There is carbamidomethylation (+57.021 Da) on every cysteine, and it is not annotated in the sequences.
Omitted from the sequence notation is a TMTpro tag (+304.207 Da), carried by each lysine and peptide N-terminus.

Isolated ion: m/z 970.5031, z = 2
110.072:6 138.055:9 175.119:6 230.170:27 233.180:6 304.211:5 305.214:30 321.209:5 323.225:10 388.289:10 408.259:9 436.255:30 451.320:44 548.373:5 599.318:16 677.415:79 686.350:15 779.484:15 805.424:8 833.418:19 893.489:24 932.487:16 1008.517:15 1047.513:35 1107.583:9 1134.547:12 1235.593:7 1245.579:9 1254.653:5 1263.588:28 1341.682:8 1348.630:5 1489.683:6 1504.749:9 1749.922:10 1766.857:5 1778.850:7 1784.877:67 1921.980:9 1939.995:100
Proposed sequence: MYSFVDSEPEK, probability 0.99
Molecular formula: C75[13C]14H136N14[15N]4O27S; Precursor mass error: +1.2 ppm; Share of listed intensity explained: 72%; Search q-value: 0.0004
Matched peaks: [(1939.995, "parent"), (677.415, "y3"), (451.320, "y1"), (1047.513, "b6"), (436.255, "b1"), (305.214, "tag ion"), (1263.588, "b8"), (893.489, "y5"), (833.418, "b4"), (599.318, "b2"), (932.487, "b5"), (686.350, "b3"), (1008.517, "y6"), (1134.547, "b7"), (1504.749, "y10"), (1245.579, "b8-H2O"), (1107.583, "y7"), (408.259, "a1"), (805.424, "a4"), (1341.682, "y9"), (1235.593, "a8"), (1489.683, "b10"), (1254.653, "y8")]

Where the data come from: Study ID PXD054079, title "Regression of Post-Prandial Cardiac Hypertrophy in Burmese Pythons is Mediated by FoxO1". Sample from Python bivittatus. The sample: material: heart ventricle tissue; mixed: pooled feeding timepoints (TMT multiplex). The peptides come from proteins digested with trypsin. Analysis was carried out on Q Exactive HF-X. Where isotope peaks gave a fragment's charge, it was converted to its singly charged m/z.